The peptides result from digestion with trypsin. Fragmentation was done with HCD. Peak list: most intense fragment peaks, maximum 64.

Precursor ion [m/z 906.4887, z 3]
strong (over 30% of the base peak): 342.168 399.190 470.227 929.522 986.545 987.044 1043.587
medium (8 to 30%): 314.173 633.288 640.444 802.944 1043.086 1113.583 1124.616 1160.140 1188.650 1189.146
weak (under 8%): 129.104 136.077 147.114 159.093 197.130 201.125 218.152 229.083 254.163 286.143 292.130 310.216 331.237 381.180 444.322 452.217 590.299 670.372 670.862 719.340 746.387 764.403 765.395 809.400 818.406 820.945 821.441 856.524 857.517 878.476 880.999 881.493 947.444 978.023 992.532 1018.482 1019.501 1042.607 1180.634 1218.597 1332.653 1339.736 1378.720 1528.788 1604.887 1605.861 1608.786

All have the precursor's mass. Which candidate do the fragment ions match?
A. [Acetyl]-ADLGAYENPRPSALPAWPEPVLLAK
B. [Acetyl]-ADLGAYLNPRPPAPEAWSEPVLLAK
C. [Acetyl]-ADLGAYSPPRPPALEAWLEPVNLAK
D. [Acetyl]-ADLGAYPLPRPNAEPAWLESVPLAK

[Acetyl]-ADLGAYLNPRPPAPEAWSEPVLLAK, candidate B. b and y ions matched to peaks: 14 for A, 25 for B, 12 for C and 17 for D.

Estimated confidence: 0.99
Marked peaks:
y1: 147.114
y2: 218.152
y3: 331.237
y4: 444.322
y6: 640.444
y8: 856.524
y9: 1042.607
y12: 1339.736
y12^2: 670.372
y15: 1604.887
y15^2: 802.944
y16^2: 880.999
y17^2: 929.522
y18^2: 986.545
y19^2: 1043.086
y20^2: 1124.616
y21^2: 1160.140
y22^2: 1188.650
b2: 229.083
b3: 342.168
b4: 399.190
b5: 470.227
b6: 633.288
b10: 1113.583
b13: 1378.720
y1-18: 129.104
y2-17: 201.125
y18-17^2: 978.023
b4-18: 381.180
b5-18: 452.217
a3: 314.173
int. PV: 197.130
int. PR: 254.163
int. DLG: 286.143
int. GAY: 292.130
int. PVL: 310.216
Y immonium: 136.077
W immonium: 159.093
y16^2 M+1: 881.493
y18^2 M+1: 987.044
y19^2 M+1: 1043.587
y22^2 M+1: 1189.146